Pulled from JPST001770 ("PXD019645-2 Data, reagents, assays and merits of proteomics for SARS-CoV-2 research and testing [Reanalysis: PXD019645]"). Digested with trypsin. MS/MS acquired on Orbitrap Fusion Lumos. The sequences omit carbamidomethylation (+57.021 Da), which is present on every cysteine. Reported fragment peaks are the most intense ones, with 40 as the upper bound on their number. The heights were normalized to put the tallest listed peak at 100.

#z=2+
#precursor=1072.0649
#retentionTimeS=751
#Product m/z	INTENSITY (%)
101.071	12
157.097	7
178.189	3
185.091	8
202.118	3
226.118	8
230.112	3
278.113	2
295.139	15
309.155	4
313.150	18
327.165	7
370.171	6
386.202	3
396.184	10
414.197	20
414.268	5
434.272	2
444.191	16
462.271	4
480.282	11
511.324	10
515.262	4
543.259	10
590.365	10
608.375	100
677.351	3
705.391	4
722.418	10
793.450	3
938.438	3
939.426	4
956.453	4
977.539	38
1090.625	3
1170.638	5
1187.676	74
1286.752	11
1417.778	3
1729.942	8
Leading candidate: SPQTPSQMVPLPSANPPGPLK
Match confidence: 99%
Formula: C95H155N25O29S | Error: +0.4 ppm | Share of listed intensity explained: 93% | Cleavages seen: 13 of 20
What each peak is: 608.375 (y6) | 1187.676 (y12) | 977.539 (y10) | 414.197 (b4) | 313.150 (b3) | 444.191 (int PSQM) | 295.139 (b3-H2O) | 101.071 (imm. Q) | 1286.752 (y13) | 543.259 (int PSQMV) | 511.324 (y5) | 396.184 (b4-H2O) | 722.418 (y7) | 1729.942 (y17) | 185.091 (b2) | 226.118 (int PQ) | 157.097 (a2) | 327.165 (int PQT) | 370.171 (int PSAN) | 414.268 (y4) | 1170.638 (y12-NH3) | 956.453 (b9) | 462.271 (int PPGPL) | 309.155 (int NPP) | 939.426 (b9-NH3) | 705.391 (y7-NH3) | 202.118 (int QT-CO) | 1090.625 (y11) | 230.112 (int QT) | 938.438 (b9-H2O) | 793.450 (y8) | 1417.778 (y14) | 386.202 (a4)